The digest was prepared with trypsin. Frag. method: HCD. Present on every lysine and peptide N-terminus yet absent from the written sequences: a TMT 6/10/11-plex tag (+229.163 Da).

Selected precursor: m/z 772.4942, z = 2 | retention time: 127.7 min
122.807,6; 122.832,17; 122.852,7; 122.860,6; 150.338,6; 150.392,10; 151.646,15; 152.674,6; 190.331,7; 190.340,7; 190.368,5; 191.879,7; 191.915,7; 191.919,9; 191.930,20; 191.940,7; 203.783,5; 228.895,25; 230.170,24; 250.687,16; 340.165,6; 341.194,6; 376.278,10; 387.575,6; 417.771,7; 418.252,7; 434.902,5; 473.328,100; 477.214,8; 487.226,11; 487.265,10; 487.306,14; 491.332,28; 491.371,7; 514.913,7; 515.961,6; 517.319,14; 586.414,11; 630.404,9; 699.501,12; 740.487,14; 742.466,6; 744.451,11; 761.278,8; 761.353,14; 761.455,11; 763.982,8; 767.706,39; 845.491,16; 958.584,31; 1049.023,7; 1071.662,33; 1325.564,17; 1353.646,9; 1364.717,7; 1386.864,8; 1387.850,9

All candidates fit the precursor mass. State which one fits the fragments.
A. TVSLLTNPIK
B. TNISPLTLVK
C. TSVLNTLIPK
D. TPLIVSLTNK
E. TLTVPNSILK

The answer is C. How many b and y ions does each candidate match? 5 for A, 1 for B, 11 for C, 1 for D and 1 for E.

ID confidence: 0.99
Fragment ions: intact tag = 230.170, y1+ = 376.278, b2+ = 418.252, y2+ = 473.328, b3+ = 517.319, y3+ = 586.414, b4+ = 630.404, y4+ = 699.501, b5+ = 744.451, parent-NH3++ = 763.982, b6+ = 845.491, b7+ = 958.584, b8+ = 1071.662